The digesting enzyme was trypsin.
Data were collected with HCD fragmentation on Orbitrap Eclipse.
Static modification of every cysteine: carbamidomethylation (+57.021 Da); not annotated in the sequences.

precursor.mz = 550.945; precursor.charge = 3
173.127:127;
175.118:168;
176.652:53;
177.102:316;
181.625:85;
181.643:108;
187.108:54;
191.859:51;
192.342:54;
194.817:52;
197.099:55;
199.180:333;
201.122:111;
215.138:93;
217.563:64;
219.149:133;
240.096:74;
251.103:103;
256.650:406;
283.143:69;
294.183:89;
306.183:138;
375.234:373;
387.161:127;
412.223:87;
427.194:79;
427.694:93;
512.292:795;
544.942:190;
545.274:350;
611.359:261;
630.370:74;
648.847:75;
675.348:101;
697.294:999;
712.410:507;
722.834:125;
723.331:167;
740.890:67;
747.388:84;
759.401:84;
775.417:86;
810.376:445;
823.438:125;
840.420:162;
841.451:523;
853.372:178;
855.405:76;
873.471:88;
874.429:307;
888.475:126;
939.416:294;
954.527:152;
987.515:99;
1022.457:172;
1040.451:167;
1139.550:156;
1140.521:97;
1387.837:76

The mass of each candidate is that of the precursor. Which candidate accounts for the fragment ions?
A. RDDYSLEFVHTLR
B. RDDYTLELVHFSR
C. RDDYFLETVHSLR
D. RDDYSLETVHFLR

It is C, RDDYFLETVHSLR. The matched b and y ions number 2 for A, 2 for B, 15 for C and 2 for D.

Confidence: 99%
What each peak is: 697.294 [b5] | 512.292 [y4] | 841.451 [y7] | 712.410 [y6] | 810.376 [b6] | 256.650 [y4^2] | 375.234 [y3] | 545.274 [precursor-17^3] | 939.416 [b7] | 611.359 [y5] | 544.942 [precursor-18^3] | 1022.457 [b8-18] | 175.118 [y1] | 1040.451 [b8] | 1139.550 [b9] | 954.527 [y8] | 306.183 [y5^2] | 387.161 [b3] | 173.127 [TV-28 internal] | 823.438 [y7-18] | 201.122 [TV internal] | 412.223 [y7-18^2]